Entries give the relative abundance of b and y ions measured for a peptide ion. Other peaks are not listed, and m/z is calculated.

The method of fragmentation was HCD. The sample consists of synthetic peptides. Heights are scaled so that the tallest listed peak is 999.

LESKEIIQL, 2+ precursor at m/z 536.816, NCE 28
132.1019	220	y1
243.1339	889	b2
260.1605	320	y2
330.1660	30	b3
350.6974	40	b6(2+)
373.2445	60	y3
407.2395	80	b7(2+)
415.7527	80	y7(2+)
458.2609	130	b4
471.2687	130	b8(2+)
587.3035	160	b5
700.3876	759	b6
743.4662	20	y6
813.4716	999	b7
830.4982	559	y7
941.5302	210	b8
959.5408	130	y8

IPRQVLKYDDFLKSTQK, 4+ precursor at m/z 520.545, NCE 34
147.1128	507	y1
211.1441	45	b2
248.1555	75	b4(2+)
275.1714	89	y2
296.1767	89	y5(2+)
297.6897	119	b5(2+)
352.7187	60	y6(2+)
367.2452	45	b3
376.2191	104	y3
418.2793	89	b7(2+)
426.2529	298	y7(2+)
458.2418	30	y11(3+)
463.2511	641	y4
483.7664	119	y8(2+)
495.3038	179	b4
495.9364	30	y12(3+)
499.8109	134	b8(2+)
541.2798	104	y9(2+)
557.3244	239	b9(2+)
568.6542	15	b14(3+)
591.3461	567	y5
594.3722	686	b5
602.3367	45	b15(3+)
614.8379	611	b10(2+)
622.8115	343	y10(2+)
623.6791	45	y15(3+)
645.0229	89	b16(3+)
656.0301	999	y16(3+)
686.8590	283	y11(2+)
688.3721	373	b11(2+)
704.4301	134	y6
707.4563	507	b6
743.4010	45	y12(2+)
744.9141	149	b12(2+)
808.9616	30	b13(2+)
835.5512	89	b7
851.4985	75	y7
852.4776	30	b14(2+)
966.5255	60	y8
998.6146	15	b8
1081.5524	89	y9
1244.6157	75	y10

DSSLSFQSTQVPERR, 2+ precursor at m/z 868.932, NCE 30
175.1190	90	y1
290.0983	20	b3
331.2201	120	y2
490.2144	20	b5
557.3154	50	y4
624.3282	30	y10(2+)
667.8442	30	y11(2+)
724.3862	10	y12(2+)
767.9023	30	y13(2+)
811.4183	999	y14(2+)
972.5221	30	y8
1180.5481	30	b11
1562.7445	30	b14

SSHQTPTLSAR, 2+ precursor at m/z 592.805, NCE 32
175.1190	100	y1
246.1561	20	y2
312.1302	350	b3
322.6899	10	y6(2+)
333.1881	70	y3
440.1888	260	b4
446.2722	20	y4
505.7725	709	y9(2+)
541.2365	170	b5
547.3198	40	y5
549.2885	90	y10(2+)
644.3726	999	y6
745.4203	909	y7
873.4789	889	y8
1010.5378	40	y9

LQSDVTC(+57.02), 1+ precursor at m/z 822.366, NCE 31
179.0485	330	y1
242.1499	999	b2
280.0962	979	y2
329.1819	170	b3
379.1646	90	y3
444.2089	539	b4
543.2773	160	b5
581.2236	50	y5
644.3250	60	b6

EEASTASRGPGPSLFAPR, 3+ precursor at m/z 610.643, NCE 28
175.1190	30	y1
259.0925	190	b2
272.1717	40	y2
330.1296	40	b3
343.2088	60	y3
394.2267	60	y7(2+)
471.2638	40	y9(2+)
490.2773	190	y4
499.7745	10	y10(2+)
577.8251	100	y11(2+)
603.3613	90	y5
621.3411	579	y12(2+)
656.8597	959	y13(2+)
690.3933	90	y6
707.3835	859	y14(2+)
750.8995	829	y15(2+)
786.4181	999	y16(2+)
844.4676	50	y8
850.9394	50	y17(2+)
889.4010	10	b9
941.5203	20	y9
998.5418	50	y10
1043.4752	20	b11

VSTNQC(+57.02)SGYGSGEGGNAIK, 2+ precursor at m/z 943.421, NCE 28
147.1128	160	y1
187.1077	40	b2
260.1969	130	y2
331.2340	90	y3
402.1983	90	b4
445.2769	50	y4
502.2984	70	y5
530.2569	230	b5
559.3198	320	y6
678.7961	20	y14(2+)
688.3624	70	y7
690.2875	110	b6
742.8254	120	y15(2+)
745.3839	320	y8
777.3196	50	b7
799.8468	180	y16(2+)
832.4159	250	y9
834.3411	40	b8
850.3707	290	y17(2+)
889.4374	999	y10
893.8867	130	y18(2+)
997.4044	110	b9
1052.5007	260	y11
1054.4258	30	b10
1109.5222	460	y12
1141.4579	40	b11
1196.5542	559	y13
1327.5220	40	b13
1356.5848	450	y14
1484.6434	90	y15

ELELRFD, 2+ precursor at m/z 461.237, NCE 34
134.0448	100	y1
243.1339	100	b2
281.1132	110	y2
396.7162	20	y6(2+)
437.2143	519	y3
550.2984	829	y4
641.3617	20	b5
679.3409	999	y5
792.4250	60	y6

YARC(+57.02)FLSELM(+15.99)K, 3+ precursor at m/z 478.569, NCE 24
147.1128	20	y1
235.1077	30	b2
294.1482	70	y2
312.1571	90	y5(2+)
349.6576	140	b5(2+)
368.6991	30	y6(2+)
391.2088	20	b3
406.1996	140	b6(2+)
407.2323	150	y3
449.7156	50	b7(2+)
514.2369	20	b8(2+)
536.2748	130	y4
551.2395	40	b4
600.2992	120	y9(2+)
623.3069	999	y5
635.8177	230	y10(2+)
698.3079	360	b5
736.3909	100	y6
811.3920	110	b6
898.4240	10	b7
1027.4666	10	b8

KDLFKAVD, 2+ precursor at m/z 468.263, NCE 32
134.0448	381	y1
233.1132	809	y2
244.1292	619	b2
304.1503	95	y3
352.2105	476	b6(2+)
357.2133	476	b3
401.7447	428	b7(2+)
432.2453	951	y4
504.2816	999	b4
579.3137	714	y5
632.3766	761	b5
692.3978	571	y6
703.4138	857	b6
802.4822	48	b7
807.4247	999	y7

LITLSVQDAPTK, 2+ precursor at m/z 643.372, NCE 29
147.1128	20	y1
227.1754	420	b2
248.1605	20	y2
328.2231	260	b3
345.2133	260	y3
416.2504	160	y4
441.3072	20	b4
479.7638	10	y9(2+)
528.3392	20	b5
530.2877	40	y10(2+)
531.2773	90	y5
659.3359	180	y6
758.4043	210	y7
845.4363	739	y8
958.5204	270	y9
1059.5681	999	y10
1172.6521	40	y11

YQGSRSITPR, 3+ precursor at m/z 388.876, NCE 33
175.1190	100	y1
272.1717	120	y2
292.1292	40	b2
373.2194	100	y3
408.7379	20	y7(2+)
437.2487	999	y8(2+)
486.3035	60	y4
501.2780	769	y9(2+)
573.3355	140	y5

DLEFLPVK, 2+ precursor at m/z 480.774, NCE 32
147.1128	190	y1
229.1183	320	b2
246.1812	50	y2
343.2340	999	y3
358.1609	90	b3
456.3181	140	y4
505.2293	20	b4
603.3865	280	y5
732.4291	569	y6

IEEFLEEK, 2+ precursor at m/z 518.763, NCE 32
147.1128	130	y1
243.1339	559	b2
276.1554	130	y2
372.1765	100	b3
397.7002	30	y6(2+)
518.2820	270	y4
519.2449	120	b4
794.3931	999	y6
923.4357	320	y7